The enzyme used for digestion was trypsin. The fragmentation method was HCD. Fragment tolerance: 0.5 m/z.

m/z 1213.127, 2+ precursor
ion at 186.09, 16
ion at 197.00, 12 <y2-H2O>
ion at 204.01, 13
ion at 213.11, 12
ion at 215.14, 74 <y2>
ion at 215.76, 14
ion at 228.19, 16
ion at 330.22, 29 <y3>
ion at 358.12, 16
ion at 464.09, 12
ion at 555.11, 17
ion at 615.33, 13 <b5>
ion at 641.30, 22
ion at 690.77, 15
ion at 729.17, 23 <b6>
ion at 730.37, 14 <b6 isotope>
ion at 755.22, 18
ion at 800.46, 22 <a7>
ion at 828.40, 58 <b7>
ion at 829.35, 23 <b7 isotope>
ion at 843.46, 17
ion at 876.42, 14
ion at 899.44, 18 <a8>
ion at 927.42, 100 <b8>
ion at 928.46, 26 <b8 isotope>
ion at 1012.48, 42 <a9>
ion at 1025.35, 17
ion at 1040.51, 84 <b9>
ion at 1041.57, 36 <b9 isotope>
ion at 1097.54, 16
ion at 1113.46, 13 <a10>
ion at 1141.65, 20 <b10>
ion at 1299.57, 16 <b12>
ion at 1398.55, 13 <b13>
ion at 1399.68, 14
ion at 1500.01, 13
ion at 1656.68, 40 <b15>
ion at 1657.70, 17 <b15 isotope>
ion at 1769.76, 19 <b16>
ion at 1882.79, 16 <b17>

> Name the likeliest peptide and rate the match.
1) REEEANVVLTGTVEEILNVDPV, very strong, 99%

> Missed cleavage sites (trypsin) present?
Cleavage did not occur after R1; the total is 1.

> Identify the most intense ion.
m/z 927.42, ion b8, the first 8 residues (REEEANVV), charge 1+.

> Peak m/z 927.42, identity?
The ion b8 accounts for m/z 927.42: the first 8 residues (REEEANVV), charge 1+.